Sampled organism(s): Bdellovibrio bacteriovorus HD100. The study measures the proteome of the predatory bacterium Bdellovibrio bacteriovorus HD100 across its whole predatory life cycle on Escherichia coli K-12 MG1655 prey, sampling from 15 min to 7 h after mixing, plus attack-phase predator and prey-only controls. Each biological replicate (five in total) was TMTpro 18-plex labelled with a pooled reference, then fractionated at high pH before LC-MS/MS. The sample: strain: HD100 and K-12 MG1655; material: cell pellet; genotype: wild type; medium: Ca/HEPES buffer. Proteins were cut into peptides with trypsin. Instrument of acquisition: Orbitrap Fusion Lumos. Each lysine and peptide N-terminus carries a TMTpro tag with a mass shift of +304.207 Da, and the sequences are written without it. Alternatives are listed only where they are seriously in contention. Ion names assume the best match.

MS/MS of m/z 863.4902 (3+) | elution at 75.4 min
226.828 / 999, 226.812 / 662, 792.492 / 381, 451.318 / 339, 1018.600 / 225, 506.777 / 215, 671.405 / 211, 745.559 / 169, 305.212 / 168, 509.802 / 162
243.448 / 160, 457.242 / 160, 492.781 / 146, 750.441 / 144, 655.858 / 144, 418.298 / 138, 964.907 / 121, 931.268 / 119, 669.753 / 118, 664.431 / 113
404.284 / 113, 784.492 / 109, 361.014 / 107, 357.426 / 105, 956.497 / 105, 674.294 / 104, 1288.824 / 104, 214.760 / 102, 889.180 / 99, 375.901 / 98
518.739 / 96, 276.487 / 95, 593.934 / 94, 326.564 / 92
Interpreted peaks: 451.318 is y(1) | 671.405 is y(3) | 784.492 is y(4) | 1018.600 is y(6) | 509.802 is y(6)++ | 457.242 is b(6)++ | 506.777 is b(7)++ | 655.858 is b(11)++ | 305.212 is intact tag
Proposed sequence: TQNHAGVIGAGFLPHLYGK
Estimated probability: 90%
PTMs: only the fixed ones; Chemical formula: C107[13C]14H188N28[15N]4O30; Mass error: -1.3 ppm; Protein: Glucokinase (glk, Q6MNM4); Species: Bdellovibrio bacteriovorus; Observed mass: 2587.449 Da; Order not fixed by the main ion series: T1-G6, I8-G11, F12-L13, P14-H15, Y17-G18